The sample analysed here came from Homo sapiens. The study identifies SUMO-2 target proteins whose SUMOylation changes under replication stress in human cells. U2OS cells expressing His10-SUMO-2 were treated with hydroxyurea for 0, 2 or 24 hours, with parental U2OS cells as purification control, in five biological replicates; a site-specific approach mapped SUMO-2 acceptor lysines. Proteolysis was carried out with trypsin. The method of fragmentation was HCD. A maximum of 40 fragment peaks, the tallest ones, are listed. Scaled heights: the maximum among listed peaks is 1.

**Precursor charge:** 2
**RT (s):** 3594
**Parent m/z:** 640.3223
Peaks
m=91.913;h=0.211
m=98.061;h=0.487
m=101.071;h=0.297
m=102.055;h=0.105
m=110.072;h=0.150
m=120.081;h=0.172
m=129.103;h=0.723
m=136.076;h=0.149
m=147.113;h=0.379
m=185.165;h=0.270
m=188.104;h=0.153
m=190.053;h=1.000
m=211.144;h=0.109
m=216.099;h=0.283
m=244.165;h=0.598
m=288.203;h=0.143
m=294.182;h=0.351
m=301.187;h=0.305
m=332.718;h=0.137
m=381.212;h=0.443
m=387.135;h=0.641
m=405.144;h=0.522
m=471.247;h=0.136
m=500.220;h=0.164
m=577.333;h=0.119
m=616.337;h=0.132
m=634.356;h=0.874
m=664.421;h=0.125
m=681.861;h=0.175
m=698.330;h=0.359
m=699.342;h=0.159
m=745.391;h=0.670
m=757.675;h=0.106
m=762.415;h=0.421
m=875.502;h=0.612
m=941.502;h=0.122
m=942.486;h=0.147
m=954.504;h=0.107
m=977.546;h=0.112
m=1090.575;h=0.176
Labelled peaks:
  147.113 y1 +K
  294.182 y2 +F
  381.212 y3 +S
  577.333 y5 +PV
  634.356 y6 +G
  762.415 y7 +Q
  875.502 y8 +L
  1090.575 y10 +NT
  190.053 b1 +[Acetyl]-M[Oxidation]
  405.144 b3 +NT
  129.103 y1-H2O
  616.337 y6-H2O
  745.391 y7-NH3
  387.135 b3-H2O
  500.220 b4-H2O
  188.104 int(NT-CO)
  216.099 int(NT)
  101.071 immonium Q
  120.081 immonium F
Proposed sequence: [Acetyl]-M[Oxidation]NTLQGPVSFK
Assignment confidence: firm, 99%
Monoisotopic mass: 1278.6278 Da; Precursor error: +1.7 ppm; Residues whose order the peaks leave open: N2-T3, P7-V8